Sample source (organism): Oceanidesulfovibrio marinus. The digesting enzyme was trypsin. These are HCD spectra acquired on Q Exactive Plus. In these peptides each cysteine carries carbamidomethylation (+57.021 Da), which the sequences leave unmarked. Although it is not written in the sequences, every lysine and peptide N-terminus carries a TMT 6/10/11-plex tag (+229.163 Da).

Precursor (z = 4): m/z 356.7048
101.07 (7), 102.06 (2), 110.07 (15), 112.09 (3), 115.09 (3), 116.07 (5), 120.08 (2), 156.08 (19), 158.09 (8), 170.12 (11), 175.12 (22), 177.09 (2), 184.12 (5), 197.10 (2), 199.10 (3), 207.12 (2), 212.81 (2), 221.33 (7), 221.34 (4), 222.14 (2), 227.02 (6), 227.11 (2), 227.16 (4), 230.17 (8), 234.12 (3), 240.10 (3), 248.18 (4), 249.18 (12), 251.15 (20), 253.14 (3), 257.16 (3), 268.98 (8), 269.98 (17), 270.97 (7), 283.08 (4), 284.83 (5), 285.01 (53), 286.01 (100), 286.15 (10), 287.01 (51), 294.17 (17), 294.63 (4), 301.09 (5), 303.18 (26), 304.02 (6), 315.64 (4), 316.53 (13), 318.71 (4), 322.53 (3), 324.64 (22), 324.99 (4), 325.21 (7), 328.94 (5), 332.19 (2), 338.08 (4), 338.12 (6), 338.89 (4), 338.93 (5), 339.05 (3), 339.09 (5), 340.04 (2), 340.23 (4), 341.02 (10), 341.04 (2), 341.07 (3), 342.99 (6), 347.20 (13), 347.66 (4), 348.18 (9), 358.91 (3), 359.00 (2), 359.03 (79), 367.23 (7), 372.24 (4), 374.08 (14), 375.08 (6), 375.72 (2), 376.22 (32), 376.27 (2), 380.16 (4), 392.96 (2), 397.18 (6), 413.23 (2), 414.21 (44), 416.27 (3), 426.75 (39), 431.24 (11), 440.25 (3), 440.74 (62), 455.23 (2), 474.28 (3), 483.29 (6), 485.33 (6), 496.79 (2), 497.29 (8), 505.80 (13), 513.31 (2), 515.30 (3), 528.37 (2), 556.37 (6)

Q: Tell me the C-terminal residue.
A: That is arginine (R).

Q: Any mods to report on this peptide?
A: No, none.

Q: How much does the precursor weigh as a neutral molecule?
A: It comes to 1422.790 Da, via (m/z − 1.00728) × 4.

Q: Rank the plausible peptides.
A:
1. HIRDELQQR, probability 0.99

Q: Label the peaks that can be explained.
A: b5^2+ 440.74 | y3-17 414.21 | b4^2+ 376.22 | y2 303.18 | y1 175.12 | b4^3+ 251.15 | b5^3+ 294.17 | immonium H 110.07 | y3 431.24 | y2-17 286.15 | whole tag 230.17 | y1-17 158.09 | b6^2+ 497.29 | immonium Q 101.07 | b1 367.23 | b1^2+ 184.12 | b3^2+ 318.71 | immonium R-17 112.09 | immonium E 102.06 | y3-18 413.23 | b3^3+ 212.81

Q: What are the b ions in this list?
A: b1, b3, b4, b5 and b6.

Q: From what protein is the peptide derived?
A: Epoxyqueuosine reductase (DQK91_09475, A0A6P1ZHM7), residues 6 to 14.